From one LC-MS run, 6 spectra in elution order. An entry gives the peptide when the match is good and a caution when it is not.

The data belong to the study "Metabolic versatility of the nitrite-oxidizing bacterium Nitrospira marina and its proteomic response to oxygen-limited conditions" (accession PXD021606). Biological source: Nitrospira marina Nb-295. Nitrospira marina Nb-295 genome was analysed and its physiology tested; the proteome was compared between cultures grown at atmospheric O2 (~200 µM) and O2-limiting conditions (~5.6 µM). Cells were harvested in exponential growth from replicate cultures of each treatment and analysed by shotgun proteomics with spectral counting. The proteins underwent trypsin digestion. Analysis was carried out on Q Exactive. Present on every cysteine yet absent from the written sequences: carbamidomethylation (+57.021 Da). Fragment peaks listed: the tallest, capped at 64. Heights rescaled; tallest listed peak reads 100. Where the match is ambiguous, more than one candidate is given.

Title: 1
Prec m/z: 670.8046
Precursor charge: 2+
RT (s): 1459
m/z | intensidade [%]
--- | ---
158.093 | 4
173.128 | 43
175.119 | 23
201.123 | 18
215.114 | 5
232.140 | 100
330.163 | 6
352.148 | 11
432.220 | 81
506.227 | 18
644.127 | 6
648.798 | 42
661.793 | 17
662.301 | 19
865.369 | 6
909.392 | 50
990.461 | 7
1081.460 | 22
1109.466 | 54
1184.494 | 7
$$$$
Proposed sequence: TVEVQNTDAEGR with a sodium ion in place of a proton (+21.982 Da) (unlocalised) (low)
Identified fragments:
| m/z | ion |
|---|---|
| 175.119 | y1 |
| 232.140 | y2 |
| 432.220 | y4 |
| 201.123 | b2 |
| 352.148 | b3 |
| 909.392 | b8 |
| 1109.466 | b10 |
| 158.093 | y1-NH3 |
| 215.114 | y2-NH3 |
| 173.128 | a2 |

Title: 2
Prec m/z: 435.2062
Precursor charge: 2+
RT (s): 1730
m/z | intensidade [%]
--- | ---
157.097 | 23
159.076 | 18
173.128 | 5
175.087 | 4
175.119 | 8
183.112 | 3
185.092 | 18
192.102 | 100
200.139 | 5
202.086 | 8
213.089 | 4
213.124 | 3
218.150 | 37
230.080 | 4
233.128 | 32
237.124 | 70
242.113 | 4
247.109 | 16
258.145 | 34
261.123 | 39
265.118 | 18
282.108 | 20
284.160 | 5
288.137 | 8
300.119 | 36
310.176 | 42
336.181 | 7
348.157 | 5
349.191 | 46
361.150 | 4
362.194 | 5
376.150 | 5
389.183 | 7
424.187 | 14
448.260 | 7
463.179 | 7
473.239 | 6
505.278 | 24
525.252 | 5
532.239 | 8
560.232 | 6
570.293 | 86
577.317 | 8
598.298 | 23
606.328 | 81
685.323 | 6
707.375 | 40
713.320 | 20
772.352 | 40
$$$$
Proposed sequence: PSDPYYK (very high)
Bonds covered: 5 of 6 | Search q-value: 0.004
Identified fragments:
| m/z | ion |
|---|---|
| 310.176 | y2 |
| 473.239 | y3 |
| 570.293 | y4 |
| 685.323 | y5 |
| 772.352 | y6 |
| 185.092 | b2 |
| 300.119 | b3 |
| 560.232 | b5 |
| 282.108 | b3-H2O |
| 157.097 | a2 |
| 532.239 | a5 |
| 376.150 | internal-DPY |
| 424.187 | internal-PYY |
| 463.179 | internal-SDPY |

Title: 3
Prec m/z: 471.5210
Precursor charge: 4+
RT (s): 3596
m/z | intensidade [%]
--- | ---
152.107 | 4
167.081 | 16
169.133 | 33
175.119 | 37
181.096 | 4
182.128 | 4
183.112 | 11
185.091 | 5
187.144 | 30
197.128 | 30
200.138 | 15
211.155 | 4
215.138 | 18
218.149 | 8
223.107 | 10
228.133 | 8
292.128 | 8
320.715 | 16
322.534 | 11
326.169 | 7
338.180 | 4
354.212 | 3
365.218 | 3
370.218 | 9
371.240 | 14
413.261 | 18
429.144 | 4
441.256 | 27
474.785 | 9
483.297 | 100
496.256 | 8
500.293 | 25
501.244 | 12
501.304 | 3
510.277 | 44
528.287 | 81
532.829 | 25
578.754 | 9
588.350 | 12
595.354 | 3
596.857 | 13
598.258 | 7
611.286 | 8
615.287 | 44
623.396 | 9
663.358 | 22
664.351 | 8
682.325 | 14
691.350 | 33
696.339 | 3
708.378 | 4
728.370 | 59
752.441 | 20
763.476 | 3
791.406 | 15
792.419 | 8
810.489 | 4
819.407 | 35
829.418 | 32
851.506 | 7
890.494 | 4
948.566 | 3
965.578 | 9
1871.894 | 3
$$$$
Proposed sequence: no confident match

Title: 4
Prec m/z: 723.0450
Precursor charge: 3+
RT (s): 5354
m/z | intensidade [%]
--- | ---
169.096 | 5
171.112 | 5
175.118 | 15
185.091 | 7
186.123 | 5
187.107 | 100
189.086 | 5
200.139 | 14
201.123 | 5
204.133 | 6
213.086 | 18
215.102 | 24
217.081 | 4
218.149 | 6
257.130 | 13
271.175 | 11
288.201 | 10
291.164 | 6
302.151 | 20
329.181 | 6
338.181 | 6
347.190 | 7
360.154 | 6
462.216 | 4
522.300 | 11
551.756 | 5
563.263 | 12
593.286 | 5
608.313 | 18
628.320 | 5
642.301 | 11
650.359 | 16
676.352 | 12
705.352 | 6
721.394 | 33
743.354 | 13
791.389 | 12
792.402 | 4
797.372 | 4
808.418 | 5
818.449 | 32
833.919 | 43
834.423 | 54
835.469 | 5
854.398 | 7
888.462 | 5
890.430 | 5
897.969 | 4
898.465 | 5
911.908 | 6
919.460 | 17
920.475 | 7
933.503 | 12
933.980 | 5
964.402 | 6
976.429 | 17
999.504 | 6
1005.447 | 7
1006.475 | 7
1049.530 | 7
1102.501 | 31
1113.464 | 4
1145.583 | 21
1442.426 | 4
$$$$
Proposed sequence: GLMAKPSGEIIETPITANFR plus a sodium ion in place of a proton (+21.982 Da), site not determined (low)
Identified fragments:
| m/z | ion |
|---|---|
| 175.118 | y1 |
| 608.313 | y5 |
| 721.394 | y6 |
| 818.449 | y7 |
| 833.919 | y15²⁺ |
| 897.969 | y16²⁺ |
| 171.112 | b2 |
| 302.151 | b3 |
| 834.423 | y15²⁺ M+1 |
| 898.465 | y16²⁺ M+1 |

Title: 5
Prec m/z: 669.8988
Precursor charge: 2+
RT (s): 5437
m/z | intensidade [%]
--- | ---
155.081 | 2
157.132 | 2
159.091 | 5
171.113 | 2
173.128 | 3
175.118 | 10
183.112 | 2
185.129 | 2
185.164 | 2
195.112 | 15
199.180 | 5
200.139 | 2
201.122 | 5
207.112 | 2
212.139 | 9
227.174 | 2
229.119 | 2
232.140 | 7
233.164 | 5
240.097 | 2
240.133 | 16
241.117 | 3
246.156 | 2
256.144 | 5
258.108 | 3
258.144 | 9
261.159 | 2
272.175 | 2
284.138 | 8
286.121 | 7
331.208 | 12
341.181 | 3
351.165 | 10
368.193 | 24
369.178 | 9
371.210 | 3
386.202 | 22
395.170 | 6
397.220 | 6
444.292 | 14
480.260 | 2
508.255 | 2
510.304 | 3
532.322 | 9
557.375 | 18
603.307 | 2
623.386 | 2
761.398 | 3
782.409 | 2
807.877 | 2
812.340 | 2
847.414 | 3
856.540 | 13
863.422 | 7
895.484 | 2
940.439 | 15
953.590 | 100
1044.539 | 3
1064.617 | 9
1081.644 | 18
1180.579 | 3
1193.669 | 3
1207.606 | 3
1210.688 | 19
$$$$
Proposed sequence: not identified

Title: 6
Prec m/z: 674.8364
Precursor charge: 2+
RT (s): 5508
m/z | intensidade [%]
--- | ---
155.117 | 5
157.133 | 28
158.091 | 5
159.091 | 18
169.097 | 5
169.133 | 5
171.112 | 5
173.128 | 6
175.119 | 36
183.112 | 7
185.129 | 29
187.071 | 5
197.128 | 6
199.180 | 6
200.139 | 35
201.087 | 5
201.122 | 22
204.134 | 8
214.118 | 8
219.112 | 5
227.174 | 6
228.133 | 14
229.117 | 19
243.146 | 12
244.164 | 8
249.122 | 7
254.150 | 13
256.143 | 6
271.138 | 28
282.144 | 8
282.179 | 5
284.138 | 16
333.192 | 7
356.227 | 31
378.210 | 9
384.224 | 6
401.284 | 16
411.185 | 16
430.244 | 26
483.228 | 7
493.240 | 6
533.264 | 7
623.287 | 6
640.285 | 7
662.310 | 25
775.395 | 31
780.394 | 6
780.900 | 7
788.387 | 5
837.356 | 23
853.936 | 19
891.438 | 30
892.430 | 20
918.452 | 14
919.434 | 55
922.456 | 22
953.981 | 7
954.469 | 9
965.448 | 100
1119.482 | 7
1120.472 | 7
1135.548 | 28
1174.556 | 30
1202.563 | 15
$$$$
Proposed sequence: GGVGLPVEGMPWK plus a sodium ion in place of a proton (+21.982 Da), site not determined (high)
Identified fragments:
| m/z | ion |
|---|---|
| 333.192 | y2 |
| 430.244 | y3 |
| 965.448 | y8 |
| 483.228 | y8²⁺ |
| 1135.548 | y10 |
| 214.118 | b3 |
| 271.138 | b4 |
| 384.224 | b5 |
| 788.387 | b9 |
| 919.434 | b10 |
| 1202.563 | b12 |
| 243.146 | a4 |
| 356.227 | a5 |
| 891.438 | a10 |
| 159.091 | W immonium |